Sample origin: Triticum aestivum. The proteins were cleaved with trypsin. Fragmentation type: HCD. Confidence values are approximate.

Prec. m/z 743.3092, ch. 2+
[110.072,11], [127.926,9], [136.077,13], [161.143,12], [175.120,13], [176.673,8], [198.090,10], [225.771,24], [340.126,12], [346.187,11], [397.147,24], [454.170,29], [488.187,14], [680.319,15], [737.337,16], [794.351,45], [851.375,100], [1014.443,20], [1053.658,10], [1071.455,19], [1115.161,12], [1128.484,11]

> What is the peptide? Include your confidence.
1. EGGGGGGYGGGGGGYGGGR (99%)

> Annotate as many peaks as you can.
175.120 = y1, 346.187 = y4, 680.319 = y8, 737.337 = y9, 794.351 = y10, 851.375 = y11, 1014.443 = y12, 1071.455 = y13, 1128.484 = y14, 340.126 = b5-H2O, 397.147 = b6-H2O, 454.170 = b7-H2O, 136.077 = imm(Y)

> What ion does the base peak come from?
The ion observed at m/z 851.375 is y11. It represents the last 11 residues (GGGGGGYGGGR), charge 1+.

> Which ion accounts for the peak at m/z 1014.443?
m/z 1014.443 is identified as y12, representing the last 12 residues (YGGGGGGYGGGR), charge 1+.

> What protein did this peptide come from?
RRM domain-containing protein (LOC123095660, A0A3B6JDJ0), residues 109 to 127 (not unique: other genes encoding it, 1).